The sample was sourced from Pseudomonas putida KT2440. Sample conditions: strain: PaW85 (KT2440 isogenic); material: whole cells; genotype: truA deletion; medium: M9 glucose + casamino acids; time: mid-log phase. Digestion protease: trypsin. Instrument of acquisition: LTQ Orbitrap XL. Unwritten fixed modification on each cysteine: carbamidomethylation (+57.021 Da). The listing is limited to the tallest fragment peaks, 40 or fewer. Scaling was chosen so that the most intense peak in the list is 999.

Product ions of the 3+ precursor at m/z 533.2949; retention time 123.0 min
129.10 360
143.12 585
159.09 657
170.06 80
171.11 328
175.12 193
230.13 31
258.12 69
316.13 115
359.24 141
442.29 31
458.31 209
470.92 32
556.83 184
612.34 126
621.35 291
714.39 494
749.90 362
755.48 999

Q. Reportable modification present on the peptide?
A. Modifications to report: none.

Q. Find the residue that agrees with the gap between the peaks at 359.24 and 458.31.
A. Gap of 99.07 observed, consistent with residue mass 99.07 for valine (V).

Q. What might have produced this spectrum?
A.
1. VAWENDKPTVVALR (confident, 99%)

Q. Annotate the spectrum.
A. 143.12 is a(2), 159.09 is imm(W), 171.11 is b(2), 175.12 is y(1), 230.13 is internal AW-CO, 258.12 is internal AW, 316.13 is internal WE, 359.24 is y(3), 442.29 is y(8)^2, 458.31 is y(4), 556.83 is y(10)^2, 612.34 is y(11)-H2O^2, 621.35 is y(11)^2, 714.39 is y(12)^2, 749.90 is y(13)^2, 755.48 is y(7)

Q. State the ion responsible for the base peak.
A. That peak, m/z 755.48, is y(7): the last 7 residues (PTVVALR), charge 1+.

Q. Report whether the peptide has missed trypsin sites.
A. None were missed.